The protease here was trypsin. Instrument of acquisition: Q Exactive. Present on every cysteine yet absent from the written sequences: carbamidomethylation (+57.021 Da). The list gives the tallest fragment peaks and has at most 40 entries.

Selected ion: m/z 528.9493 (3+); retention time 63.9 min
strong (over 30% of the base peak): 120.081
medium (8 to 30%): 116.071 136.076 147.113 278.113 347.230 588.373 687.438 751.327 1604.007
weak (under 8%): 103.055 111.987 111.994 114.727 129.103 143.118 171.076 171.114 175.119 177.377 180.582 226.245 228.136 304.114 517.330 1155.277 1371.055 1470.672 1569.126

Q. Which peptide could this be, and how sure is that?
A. STDVYNAFVAGLSLK
Match probability: 0.99

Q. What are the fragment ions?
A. y1+ = 147.113; y3+ = 347.230; y5+ = 517.330; y6+ = 588.373; y7+ = 687.438; b3+ = 304.114; b7+ = 751.327; y1-H2O+ = 129.103; b2-H2O+ = 171.076; internal VA-CO = 143.118; internal VA = 171.114; internal VAG = 228.136; internal YN = 278.113; Imm-F = 120.081; Imm-Y = 136.076

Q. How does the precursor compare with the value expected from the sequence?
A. A theoretical m/z of 528.9471 puts the error at +4.1 ppm.